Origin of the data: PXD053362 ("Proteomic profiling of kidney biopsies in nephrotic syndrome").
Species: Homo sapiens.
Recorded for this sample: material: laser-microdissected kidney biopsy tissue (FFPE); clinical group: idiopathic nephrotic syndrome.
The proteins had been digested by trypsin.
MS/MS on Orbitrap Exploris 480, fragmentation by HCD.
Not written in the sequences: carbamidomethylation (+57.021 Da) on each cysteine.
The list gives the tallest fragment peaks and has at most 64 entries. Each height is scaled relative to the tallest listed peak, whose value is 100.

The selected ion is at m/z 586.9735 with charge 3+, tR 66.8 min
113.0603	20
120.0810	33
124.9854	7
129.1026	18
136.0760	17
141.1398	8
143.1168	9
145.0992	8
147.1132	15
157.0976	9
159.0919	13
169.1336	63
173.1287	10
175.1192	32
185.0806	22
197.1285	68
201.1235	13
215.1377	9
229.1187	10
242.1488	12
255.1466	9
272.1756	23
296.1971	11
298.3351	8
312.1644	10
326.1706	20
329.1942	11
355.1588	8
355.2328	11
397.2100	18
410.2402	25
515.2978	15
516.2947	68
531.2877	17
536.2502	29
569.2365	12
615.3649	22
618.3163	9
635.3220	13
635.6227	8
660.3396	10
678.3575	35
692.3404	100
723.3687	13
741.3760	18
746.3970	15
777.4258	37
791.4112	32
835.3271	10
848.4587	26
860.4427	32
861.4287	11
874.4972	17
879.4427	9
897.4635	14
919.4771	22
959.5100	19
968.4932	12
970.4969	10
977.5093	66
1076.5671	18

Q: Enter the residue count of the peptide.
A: Residues: 16.

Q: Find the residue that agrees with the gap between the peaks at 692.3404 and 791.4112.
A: Peak-to-peak difference 99.0708; matches valine (V), residue mass 99.0684.

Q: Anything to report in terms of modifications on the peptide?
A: Negative.

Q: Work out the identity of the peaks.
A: y1 +R = 175.12, y4 +ETM = 536.25, y5 +V = 635.32, y6 +G = 692.34, y7 +V = 791.41, y9 +GA = 919.48, b2 +QL = 242.15, b3 +L = 355.23, b6 +QEE = 741.38, b8 +VG = 897.46, b9 +A = 968.49, b6-H2O = 723.37, b8-H2O = 879.44

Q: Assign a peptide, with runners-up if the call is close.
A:
1) QLLQEEVGAVGVETMR 99%

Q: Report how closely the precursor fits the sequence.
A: The theoretical value, m/z 586.9733, yields a relative error of +0.3 ppm.

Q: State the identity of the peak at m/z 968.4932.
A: That's b9 at m/z 968.4932, in other words the first 9 residues (QLLQEEVGA), charge 1+.

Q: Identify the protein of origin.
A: Probable D-lactate dehydrogenase, mitochondrial (LDHD, Q86WU2), residues 474 to 489.